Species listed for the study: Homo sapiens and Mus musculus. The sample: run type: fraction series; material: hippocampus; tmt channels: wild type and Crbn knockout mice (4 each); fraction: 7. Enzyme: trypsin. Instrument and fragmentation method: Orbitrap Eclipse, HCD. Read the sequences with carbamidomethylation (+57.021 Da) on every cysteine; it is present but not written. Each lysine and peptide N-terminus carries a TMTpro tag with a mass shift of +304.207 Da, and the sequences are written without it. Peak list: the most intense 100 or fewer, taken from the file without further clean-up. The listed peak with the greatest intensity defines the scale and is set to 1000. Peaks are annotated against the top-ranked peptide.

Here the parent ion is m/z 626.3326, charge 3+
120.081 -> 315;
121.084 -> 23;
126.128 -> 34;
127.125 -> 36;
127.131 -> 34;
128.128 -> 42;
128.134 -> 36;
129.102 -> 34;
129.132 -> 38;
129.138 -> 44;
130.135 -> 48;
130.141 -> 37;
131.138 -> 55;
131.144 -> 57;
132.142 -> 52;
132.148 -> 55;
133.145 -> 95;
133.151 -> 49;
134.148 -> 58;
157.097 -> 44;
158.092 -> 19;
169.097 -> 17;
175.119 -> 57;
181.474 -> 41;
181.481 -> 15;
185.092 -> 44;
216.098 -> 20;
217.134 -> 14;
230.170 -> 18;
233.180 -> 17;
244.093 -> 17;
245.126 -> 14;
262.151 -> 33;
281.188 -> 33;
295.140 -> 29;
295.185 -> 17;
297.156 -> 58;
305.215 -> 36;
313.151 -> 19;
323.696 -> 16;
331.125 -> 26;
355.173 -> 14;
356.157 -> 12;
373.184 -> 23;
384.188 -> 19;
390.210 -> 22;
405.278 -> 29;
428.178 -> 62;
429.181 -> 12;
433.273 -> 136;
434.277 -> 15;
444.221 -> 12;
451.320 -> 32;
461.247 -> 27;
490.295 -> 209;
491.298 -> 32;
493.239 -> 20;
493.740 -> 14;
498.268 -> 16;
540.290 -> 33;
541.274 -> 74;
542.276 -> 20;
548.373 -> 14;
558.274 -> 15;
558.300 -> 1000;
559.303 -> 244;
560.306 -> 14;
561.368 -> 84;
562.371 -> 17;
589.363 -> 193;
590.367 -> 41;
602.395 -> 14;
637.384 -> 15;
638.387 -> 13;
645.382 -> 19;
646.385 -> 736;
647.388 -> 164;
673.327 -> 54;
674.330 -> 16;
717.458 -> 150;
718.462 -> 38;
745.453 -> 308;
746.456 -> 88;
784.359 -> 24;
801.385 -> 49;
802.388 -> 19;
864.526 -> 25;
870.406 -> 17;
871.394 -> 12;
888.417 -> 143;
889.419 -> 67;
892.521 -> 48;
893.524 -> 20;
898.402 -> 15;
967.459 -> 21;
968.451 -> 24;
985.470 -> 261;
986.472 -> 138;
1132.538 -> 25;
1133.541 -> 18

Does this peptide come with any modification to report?
No, nothing to report.

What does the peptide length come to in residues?
The peptide has 15 residues.

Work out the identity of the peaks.
- 175.119: y1
- 262.151: y2
- 390.210: y3
- 461.247: y4
- 558.300: y5
- 673.327: y6
- 801.385: y7
- 888.417: y8
- 985.470: y9
- 493.239: y9^2
- 1132.538: y10
- 433.273: b1
- 490.295: b2
- 589.363: b3
- 646.385: b4
- 745.453: b5
- 892.521: b6
- 158.092: y1-NH3
- 245.126: y2-NH3
- 373.184: y3-NH3
- 444.221: y4-NH3
- 540.290: y5-H2O
- 541.274: y5-NH3
- 784.359: y7-NH3
- 870.406: y8-H2O
- 871.394: y8-NH3
- 967.459: y9-H2O
- 968.451: y9-NH3
- 405.278: a1
- 561.368: a3
- 717.458: a5
- 864.526: a6
- 129.102: GV-CO internal
- 157.097: GV internal
- 169.097: PA internal
- 185.092: PS internal
- 216.098: SQ internal
- 244.093: QD internal
- 295.140: PSQ-H2O internal
- 297.156: PAQ internal
- 313.151: PSQ internal
- 331.125: SQD internal
- 384.188: PAQS internal
- 428.178: PSQD internal
- 120.081: F immonium
- 305.215: tag ion
- 126.128: tag reporter
- 127.125: tag reporter
- 127.131: tag reporter
- 128.128: tag reporter
- 128.134: tag reporter
- 129.132: tag reporter
- 129.138: tag reporter
- 130.135: tag reporter
- 130.141: tag reporter
- 131.138: tag reporter
- 131.144: tag reporter
- 132.142: tag reporter
- 132.148: tag reporter
- 133.145: tag reporter
- 133.151: tag reporter
- 134.148: tag reporter
- 121.084: F immonium+i
- 429.181: PSQD internal+i
- 434.277: b1+i
- 491.298: b2+i
- 493.740: y9^2+i
- 542.276: y5-NH3+i
- 559.303: y5+i
- 560.306: y5+2i
- 562.371: a3+i
- 590.367: b3+i
- 647.388: b4+i
- 674.330: y6+i
- 718.462: a5+i
- 746.456: b5+i
- 802.388: y7+i
- 889.419: y8+i
- 893.524: b6+i
- 986.472: y9+i
- 1133.541: y10+i

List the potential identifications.
1) QGVGVFPSQDPAQSR (0.99)

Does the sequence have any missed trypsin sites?
No, none.

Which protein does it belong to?
Isoform 2 of Synergin gamma (Synrg, Q5SV85-2, Mus musculus), residues 193 to 207.

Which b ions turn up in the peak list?
b1, b2, b3, b4, b5 and b6.

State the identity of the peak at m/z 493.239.
The peak at m/z 493.239 is assigned to y9^2, which represents the last 9 residues (PSQDPAQSR), charge 2+.